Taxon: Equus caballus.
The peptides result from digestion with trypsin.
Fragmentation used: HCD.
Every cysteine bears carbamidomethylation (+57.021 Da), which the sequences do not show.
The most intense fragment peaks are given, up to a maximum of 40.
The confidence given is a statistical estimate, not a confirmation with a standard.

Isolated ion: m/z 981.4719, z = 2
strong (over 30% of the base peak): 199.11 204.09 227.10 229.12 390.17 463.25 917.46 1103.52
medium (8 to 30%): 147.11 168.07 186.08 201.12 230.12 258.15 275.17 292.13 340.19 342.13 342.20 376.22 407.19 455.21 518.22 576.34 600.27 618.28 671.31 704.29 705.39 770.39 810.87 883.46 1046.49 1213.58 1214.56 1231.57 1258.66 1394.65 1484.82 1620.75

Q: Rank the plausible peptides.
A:
  IDLPEYQGEPDEISTQK (0.99)

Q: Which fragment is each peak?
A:
147.11 y1
199.11 PE-CO internal
201.12 a2
227.10 PE internal
229.12 b2
258.15 y2-NH3
275.17 y2
292.13 YQ internal
340.19 LPE internal
342.13 EPD internal
342.20 b3
376.22 y3
390.17 PEY internal
455.21 DLPE internal
463.25 y4
518.22 PEYQ internal
576.34 y5
704.29 PEYQGE internal
810.87 y14++
917.46 y8
1103.52 y10
1213.58 y11-H2O
1214.56 y11-NH3
1231.57 y11
1394.65 y12
1620.75 y14

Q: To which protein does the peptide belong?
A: Inosine triphosphate pyrophosphatase (ITPA, A0A9L0TM09), residues 40 to 56.

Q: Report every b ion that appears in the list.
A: b2 and b3.

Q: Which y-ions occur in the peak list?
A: y1, y2, y3, y4, y5, y8, y10, y11, y12 and y14.